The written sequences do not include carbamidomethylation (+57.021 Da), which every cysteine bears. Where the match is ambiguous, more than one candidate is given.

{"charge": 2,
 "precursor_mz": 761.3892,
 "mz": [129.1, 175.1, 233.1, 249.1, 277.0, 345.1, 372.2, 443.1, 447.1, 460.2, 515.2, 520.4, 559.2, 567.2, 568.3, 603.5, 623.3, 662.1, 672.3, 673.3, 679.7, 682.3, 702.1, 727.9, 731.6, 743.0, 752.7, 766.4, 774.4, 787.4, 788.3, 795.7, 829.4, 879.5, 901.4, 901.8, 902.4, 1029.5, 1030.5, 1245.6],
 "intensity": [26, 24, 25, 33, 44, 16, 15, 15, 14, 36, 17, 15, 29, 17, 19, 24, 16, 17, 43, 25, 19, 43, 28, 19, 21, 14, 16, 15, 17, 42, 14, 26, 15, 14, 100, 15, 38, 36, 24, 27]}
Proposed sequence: FETDKNDLVWVR [0.99]
Chemical formula: C69H104N18O21
Calculated monoisotopic mass: 1520.7623 Da
Matched intensity: 49%
Backbone bonds with an ion: 8 of 11
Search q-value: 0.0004
Organism: Trichodesmium erythraeum
Measured neutral mass: 1520.764 Da
Stretches of unproven order: F1-E2, T3-D4, W10-V11
Annotation: 175.1 (y1), 249.1 (a2), 277.0 (b2), 443.1 (y3-NH3), 460.2 (y3), 515.2 (y8²⁺), 559.2 (y4), 623.3 (y10²⁺), 672.3 (y5), 787.4 (y6), 788.3 (y6 iso1), 901.4 (y7), 1029.5 (y8), 1030.5 (y8 iso1), 1245.6 (y10)

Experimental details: The sample material stems from Trichodesmium erythraeum IMS101. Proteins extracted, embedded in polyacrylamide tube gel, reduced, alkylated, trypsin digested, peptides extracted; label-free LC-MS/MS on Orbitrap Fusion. The protease used was trypsin. Measurements were performed with Orbitrap Fusion as the instrument. Low-resolution MS/MS; allow 0.5 m/z on fragment masses.